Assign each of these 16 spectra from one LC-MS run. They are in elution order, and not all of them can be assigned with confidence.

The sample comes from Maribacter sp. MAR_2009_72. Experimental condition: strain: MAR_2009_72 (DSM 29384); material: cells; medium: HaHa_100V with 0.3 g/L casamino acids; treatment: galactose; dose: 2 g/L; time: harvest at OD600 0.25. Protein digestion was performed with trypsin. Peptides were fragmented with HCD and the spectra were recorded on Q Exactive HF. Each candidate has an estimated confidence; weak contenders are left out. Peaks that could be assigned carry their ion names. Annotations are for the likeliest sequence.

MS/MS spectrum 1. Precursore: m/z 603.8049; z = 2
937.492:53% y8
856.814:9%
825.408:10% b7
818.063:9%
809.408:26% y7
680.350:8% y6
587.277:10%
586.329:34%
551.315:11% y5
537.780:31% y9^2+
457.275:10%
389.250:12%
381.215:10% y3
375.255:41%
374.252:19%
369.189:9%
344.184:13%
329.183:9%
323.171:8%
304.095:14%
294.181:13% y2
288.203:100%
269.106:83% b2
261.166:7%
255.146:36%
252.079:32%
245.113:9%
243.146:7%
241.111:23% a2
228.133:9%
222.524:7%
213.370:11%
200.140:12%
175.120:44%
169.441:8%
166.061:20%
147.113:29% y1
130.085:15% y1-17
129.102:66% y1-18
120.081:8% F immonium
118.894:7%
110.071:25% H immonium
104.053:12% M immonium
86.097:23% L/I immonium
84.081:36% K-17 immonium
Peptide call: MHKEEGLSFK picked at isotope +1 (very strong)
Calculated mass: 1204.5910 Da | Cleavages seen: 8 of 9 | Observed mass: 1205.595 Da (M+1 peak)

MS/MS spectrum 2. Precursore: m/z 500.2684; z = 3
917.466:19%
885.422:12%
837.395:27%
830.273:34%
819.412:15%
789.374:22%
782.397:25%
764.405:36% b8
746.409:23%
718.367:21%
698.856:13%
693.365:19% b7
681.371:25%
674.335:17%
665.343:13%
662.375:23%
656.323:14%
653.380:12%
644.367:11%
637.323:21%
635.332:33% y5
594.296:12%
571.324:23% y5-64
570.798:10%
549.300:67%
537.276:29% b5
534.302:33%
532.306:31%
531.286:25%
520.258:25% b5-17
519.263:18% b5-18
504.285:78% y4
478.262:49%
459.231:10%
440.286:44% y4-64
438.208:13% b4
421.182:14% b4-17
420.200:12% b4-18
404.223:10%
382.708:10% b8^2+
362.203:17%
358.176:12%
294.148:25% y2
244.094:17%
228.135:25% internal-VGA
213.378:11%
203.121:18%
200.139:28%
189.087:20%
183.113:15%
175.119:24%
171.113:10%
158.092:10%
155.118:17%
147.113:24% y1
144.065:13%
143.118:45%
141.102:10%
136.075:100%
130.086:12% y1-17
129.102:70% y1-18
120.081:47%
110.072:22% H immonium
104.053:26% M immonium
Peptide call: QHTAVVGAVMPLM(+15.99)K picked at isotope +1 (very strong)
Calculated mass: 1496.7843 Da | Cleavages seen: 8 of 13 | Observed mass: 1497.783 Da (M+1 peak)

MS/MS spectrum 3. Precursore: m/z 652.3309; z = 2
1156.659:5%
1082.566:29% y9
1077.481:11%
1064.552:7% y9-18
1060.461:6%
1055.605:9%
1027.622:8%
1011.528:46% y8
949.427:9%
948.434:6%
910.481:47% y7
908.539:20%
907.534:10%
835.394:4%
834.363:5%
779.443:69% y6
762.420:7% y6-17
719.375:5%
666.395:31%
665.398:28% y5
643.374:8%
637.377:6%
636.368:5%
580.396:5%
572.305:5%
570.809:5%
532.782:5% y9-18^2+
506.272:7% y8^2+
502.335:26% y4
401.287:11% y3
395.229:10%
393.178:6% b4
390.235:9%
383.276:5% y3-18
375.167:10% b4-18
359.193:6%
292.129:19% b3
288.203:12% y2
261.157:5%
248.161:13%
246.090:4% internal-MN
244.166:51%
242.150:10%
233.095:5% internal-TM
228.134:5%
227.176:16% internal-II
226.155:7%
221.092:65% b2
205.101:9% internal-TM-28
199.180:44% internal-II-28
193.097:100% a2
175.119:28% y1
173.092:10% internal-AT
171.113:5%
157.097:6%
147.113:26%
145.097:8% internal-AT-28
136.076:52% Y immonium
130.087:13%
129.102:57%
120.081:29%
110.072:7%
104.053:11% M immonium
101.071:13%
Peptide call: GYATMNYTIIR picked at isotope +1 (very strong)
Calculated mass: 1301.6438 Da | Cleavages seen: 9 of 10 | Observed mass: 1302.647 Da (M+1 peak)

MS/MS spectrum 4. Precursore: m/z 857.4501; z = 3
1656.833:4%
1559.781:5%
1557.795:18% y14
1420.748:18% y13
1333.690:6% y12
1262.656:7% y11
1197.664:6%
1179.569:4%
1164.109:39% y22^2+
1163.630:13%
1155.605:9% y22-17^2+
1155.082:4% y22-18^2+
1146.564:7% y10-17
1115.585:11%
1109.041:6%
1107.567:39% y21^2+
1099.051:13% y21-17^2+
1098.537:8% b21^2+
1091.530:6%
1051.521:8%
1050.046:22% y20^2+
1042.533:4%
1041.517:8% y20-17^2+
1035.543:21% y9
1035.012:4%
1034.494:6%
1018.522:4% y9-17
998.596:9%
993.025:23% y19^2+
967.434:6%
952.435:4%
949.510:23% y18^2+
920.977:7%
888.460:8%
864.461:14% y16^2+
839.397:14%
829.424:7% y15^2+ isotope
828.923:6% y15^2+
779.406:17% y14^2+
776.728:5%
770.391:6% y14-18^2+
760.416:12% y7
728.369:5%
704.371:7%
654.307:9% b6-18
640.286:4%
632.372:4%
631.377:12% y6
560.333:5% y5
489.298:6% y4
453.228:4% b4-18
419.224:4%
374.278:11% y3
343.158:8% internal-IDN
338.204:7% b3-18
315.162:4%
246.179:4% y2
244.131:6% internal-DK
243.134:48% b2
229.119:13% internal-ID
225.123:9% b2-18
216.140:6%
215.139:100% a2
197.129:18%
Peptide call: EIIDNSGLAVHSAVQFQEAADKVK picked at isotope +1 (very strong)
Calculated mass: 2568.3184 Da | Cleavages seen: 18 of 23 | Observed mass: 2569.328 Da (M+1 peak)

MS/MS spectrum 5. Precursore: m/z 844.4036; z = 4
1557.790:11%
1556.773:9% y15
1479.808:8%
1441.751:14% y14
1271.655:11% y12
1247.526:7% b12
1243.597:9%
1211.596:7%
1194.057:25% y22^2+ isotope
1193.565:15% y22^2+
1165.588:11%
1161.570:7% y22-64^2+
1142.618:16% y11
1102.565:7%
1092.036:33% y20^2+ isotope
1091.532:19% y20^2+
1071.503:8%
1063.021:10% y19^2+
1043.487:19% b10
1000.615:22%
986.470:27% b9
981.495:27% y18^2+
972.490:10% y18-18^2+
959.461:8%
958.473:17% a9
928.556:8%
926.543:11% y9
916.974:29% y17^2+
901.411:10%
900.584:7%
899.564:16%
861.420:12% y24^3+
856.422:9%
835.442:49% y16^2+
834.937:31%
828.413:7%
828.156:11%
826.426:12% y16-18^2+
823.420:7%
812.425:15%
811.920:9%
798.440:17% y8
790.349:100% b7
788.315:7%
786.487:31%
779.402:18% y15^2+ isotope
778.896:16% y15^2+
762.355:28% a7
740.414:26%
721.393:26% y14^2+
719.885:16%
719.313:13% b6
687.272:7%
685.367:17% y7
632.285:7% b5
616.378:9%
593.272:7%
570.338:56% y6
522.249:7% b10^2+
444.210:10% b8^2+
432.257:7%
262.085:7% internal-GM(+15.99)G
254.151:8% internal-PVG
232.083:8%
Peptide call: TRENMSAPVGM(+15.99)GYEYLDGLESEKIDGPAGLR picked at isotope +3 (very strong)
Calculated mass: 3370.5810 Da | Cleavages seen: 19 of 30 | Observed mass: 3373.585 Da (M+3 peak)

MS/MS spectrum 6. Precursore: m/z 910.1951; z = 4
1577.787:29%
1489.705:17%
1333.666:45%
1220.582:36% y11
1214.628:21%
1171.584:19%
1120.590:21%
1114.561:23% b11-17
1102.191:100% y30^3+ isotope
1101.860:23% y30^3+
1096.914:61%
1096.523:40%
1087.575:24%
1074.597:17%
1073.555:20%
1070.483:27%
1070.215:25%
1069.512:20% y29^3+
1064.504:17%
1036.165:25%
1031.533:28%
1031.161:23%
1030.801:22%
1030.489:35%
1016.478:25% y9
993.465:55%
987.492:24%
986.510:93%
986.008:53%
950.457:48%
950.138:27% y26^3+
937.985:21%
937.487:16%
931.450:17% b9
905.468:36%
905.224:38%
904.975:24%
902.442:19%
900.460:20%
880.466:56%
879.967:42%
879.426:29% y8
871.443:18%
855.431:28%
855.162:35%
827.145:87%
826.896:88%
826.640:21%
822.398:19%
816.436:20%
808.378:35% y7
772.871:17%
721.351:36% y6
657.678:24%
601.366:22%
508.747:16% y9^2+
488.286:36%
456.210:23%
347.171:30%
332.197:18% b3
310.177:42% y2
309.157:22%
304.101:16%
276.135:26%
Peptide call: AFIPTQEGSSLYIRPFMFASGNGFHASPANEYK picked at isotope +3 (weak) or AFIPTQEGSSLYIRPFMFASGN(+0.98)GFHASPANEYK picked at isotope +2 (very weak)
Either deamidation, or the instrument picked a heavier isotope.
Observed mass: 3636.751 Da (M+3 peak)

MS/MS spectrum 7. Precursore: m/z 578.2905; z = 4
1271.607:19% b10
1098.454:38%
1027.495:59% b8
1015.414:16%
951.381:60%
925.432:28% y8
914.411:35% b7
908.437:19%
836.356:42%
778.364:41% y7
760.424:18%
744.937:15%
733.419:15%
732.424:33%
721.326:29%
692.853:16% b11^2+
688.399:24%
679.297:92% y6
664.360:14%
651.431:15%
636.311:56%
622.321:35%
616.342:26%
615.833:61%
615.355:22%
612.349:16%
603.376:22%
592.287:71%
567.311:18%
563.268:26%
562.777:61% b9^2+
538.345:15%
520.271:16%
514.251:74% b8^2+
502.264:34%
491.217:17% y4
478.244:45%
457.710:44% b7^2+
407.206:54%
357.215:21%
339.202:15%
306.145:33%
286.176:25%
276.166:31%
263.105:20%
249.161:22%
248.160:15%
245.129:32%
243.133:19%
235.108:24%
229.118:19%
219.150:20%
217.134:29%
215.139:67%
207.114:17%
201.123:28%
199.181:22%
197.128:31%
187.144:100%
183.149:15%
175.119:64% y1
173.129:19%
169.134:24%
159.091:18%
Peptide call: HIRDNYDIPFIFVTSNSDR picked at isotope +1 (very strong)
Calculated mass: 2308.1236 Da | Cleavages seen: 9 of 18 | Observed mass: 2309.133 Da (M+1 peak)

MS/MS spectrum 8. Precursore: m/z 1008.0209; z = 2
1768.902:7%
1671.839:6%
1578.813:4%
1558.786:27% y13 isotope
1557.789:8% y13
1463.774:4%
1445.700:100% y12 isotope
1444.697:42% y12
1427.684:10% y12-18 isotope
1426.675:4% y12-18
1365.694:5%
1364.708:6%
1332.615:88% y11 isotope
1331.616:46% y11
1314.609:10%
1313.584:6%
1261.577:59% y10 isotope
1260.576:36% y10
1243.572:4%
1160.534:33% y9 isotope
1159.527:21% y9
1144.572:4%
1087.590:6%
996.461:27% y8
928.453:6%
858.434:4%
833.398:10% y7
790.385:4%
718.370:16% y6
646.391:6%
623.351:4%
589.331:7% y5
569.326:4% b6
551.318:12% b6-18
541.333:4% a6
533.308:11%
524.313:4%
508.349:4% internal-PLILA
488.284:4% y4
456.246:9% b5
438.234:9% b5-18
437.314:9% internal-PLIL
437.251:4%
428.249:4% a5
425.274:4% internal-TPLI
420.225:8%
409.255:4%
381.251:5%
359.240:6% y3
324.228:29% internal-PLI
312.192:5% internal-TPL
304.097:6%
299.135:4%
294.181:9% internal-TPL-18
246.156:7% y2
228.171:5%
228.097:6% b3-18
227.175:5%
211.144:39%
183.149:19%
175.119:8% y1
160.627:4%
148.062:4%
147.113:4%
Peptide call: GSTPLILATYYDETEIAR picked at isotope +2 (very strong)
Calculated mass: 2012.0102 Da | Cleavages seen: 13 of 17 | Observed mass: 2014.027 Da (M+2 peak)

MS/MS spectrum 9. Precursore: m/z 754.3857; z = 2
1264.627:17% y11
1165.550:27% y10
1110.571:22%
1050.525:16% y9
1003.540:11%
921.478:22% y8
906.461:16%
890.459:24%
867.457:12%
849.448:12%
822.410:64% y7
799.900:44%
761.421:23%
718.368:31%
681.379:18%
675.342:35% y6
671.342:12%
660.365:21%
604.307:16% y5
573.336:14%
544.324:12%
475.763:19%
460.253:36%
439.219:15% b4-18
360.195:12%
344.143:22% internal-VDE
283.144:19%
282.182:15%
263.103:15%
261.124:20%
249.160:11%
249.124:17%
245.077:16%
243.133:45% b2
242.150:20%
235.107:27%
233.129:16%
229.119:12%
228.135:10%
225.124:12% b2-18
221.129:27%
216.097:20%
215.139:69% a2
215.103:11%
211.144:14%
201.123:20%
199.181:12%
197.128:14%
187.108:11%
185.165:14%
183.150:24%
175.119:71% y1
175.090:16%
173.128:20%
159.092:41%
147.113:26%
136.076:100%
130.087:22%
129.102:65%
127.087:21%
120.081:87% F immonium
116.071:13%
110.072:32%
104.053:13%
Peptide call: EIVDEVFATVNDR picked at isotope +1 (strong)
Calculated mass: 1505.7362 Da | Cleavages seen: 8 of 12 | Observed mass: 1506.757 Da (M+1 peak)

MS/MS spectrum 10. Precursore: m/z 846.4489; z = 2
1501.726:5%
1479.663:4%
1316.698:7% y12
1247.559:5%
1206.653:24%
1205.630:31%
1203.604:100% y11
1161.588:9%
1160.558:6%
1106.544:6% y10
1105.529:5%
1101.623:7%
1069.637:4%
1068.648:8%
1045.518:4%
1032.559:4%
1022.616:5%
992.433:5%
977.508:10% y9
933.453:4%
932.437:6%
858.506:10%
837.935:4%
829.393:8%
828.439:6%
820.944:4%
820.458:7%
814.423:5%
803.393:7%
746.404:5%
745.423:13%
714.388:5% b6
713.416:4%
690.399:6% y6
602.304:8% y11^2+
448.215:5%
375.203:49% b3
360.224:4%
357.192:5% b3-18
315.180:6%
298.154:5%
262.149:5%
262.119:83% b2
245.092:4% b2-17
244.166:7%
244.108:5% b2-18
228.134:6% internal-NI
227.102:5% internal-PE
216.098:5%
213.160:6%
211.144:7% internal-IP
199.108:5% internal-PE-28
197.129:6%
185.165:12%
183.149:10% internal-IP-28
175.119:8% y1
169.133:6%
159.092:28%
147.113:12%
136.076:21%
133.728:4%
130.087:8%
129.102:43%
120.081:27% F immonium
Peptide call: FNIIPESAEMIGTIR picked at isotope +1 (very strong)
Calculated mass: 1689.8760 Da | Cleavages seen: 7 of 14 | Observed mass: 1690.883 Da (M+1 peak)

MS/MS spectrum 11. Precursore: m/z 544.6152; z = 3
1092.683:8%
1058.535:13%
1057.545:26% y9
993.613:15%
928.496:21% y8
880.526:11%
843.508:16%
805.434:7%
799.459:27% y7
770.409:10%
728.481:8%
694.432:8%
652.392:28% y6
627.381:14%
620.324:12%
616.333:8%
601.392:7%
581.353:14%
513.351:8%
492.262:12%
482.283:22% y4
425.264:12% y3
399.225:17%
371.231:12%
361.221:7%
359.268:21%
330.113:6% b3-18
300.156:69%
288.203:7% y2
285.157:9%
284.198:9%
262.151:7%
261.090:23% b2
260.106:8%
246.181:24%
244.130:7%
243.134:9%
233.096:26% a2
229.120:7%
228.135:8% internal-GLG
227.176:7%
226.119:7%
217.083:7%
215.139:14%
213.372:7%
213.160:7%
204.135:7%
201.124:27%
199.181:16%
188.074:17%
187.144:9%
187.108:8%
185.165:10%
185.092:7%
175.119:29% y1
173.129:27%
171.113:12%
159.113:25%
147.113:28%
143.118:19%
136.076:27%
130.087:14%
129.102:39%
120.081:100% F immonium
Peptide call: MESLIEEFGLGHIR picked at isotope +1 (very strong)
Calculated mass: 1629.8185 Da | Cleavages seen: 9 of 13 | Observed mass: 1630.824 Da (M+1 peak)

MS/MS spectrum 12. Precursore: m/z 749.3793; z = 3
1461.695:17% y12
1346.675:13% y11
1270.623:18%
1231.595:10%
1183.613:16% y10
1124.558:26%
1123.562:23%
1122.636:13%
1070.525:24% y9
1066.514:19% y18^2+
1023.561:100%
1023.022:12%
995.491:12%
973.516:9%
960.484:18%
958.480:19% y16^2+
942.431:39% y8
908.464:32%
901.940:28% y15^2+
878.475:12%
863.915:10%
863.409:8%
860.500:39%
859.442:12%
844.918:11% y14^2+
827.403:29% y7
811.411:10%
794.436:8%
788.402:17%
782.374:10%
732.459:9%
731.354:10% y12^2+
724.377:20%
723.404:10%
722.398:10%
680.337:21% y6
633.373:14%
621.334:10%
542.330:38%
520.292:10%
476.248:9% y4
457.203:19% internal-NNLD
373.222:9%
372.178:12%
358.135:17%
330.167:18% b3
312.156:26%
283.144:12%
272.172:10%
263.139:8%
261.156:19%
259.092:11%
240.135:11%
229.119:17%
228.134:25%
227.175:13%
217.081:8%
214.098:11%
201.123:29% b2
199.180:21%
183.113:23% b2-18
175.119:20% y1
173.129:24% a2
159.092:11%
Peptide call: LSEINNLDYLKDFGFTAER picked at isotope +1 (very strong)
Calculated mass: 2244.1063 Da | Cleavages seen: 14 of 18 | Observed mass: 2245.116 Da (M+1 peak)

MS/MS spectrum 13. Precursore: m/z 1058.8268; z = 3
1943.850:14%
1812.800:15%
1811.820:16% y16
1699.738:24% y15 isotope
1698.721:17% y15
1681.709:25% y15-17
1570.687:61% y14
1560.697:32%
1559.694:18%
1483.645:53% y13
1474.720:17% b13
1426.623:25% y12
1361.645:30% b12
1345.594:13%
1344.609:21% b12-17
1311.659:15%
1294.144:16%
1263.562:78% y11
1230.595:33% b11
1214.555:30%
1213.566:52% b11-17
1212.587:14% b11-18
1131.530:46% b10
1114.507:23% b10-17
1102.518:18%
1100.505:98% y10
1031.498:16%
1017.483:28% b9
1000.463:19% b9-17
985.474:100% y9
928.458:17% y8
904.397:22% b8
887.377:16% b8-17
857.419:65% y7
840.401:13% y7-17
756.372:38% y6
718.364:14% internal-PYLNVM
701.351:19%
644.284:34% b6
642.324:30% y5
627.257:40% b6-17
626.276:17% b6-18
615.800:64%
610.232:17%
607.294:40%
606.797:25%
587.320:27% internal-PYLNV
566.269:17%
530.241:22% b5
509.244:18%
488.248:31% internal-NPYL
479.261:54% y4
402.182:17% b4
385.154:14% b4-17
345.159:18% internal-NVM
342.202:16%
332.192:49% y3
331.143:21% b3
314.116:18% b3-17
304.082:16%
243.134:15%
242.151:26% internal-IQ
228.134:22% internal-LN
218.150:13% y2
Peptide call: QAMAQNPYLNVMIQSGYYDGATNYFNAK picked at isotope +2 (very strong)
Calculated mass: 3171.4430 Da | Cleavages seen: 23 of 27 | Observed mass: 3173.459 Da (M+2 peak)

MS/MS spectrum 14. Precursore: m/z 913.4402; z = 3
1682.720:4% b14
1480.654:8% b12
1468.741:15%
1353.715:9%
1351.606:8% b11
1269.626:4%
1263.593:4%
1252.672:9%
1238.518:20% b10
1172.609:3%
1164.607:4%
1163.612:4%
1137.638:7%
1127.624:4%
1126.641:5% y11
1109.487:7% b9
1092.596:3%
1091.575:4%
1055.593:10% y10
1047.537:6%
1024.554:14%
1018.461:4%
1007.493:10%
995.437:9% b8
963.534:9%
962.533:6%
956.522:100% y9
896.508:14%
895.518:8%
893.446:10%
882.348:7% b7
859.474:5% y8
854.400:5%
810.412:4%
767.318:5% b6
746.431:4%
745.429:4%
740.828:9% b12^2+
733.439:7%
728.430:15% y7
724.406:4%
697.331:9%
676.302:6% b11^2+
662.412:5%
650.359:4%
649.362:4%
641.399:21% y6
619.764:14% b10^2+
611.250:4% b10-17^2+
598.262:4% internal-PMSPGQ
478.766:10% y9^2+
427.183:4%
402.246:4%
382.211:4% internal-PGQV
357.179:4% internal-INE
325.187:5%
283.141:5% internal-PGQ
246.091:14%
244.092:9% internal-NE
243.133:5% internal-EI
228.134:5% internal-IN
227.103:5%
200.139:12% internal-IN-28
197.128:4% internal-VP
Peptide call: GAWHEWDINEIEMAVPMSPGQVLK picked at isotope +1 (very strong)
Calculated mass: 2736.3040 Da | Cleavages seen: 13 of 23 | Observed mass: 2737.299 Da (M+1 peak)

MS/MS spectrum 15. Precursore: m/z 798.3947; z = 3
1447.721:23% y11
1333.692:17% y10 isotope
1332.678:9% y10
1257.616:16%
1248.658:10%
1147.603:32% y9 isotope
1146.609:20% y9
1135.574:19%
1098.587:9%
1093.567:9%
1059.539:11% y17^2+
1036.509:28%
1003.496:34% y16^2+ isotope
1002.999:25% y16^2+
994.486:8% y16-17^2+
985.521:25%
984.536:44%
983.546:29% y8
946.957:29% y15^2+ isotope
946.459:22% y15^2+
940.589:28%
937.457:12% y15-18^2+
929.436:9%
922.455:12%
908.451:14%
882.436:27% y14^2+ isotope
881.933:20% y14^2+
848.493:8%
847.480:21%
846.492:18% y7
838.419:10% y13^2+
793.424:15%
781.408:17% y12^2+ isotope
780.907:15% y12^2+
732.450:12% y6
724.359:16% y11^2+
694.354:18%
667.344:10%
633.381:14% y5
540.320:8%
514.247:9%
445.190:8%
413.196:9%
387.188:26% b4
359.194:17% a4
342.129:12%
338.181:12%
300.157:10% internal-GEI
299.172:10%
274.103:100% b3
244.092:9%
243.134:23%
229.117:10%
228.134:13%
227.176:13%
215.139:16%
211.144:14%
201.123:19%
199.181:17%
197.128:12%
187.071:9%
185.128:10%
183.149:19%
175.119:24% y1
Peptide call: SGEILESDIN(+0.98)WYHNVMTLLR picked at isotope +2 (weak) or SGEILESDINWYHN(+0.98)VMTLLR picked at isotope +2 (weak)
Observed mass: 2392.162 Da (M+2 peak)

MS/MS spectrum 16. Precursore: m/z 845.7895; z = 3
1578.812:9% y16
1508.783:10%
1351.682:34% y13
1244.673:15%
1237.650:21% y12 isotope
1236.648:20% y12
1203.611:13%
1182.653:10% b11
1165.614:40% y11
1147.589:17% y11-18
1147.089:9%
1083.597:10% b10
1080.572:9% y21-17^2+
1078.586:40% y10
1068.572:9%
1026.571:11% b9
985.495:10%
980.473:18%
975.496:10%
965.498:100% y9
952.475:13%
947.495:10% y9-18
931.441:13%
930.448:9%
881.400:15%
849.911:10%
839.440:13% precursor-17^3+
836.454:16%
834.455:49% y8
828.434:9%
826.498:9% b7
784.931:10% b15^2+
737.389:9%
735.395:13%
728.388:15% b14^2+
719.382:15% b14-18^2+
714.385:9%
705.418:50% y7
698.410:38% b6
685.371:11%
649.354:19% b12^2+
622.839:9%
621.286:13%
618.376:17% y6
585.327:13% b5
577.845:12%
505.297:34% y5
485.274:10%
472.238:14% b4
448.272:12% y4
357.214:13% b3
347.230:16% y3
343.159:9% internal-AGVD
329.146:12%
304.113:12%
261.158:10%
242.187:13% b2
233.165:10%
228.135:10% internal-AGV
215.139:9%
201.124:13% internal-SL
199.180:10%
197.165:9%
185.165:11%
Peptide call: KLDDLLKEAGVDASLMESLGTSIK picked at isotope +2 (very strong)
Calculated mass: 2532.3357 Da | Cleavages seen: 20 of 23 | Observed mass: 2534.347 Da (M+2 peak)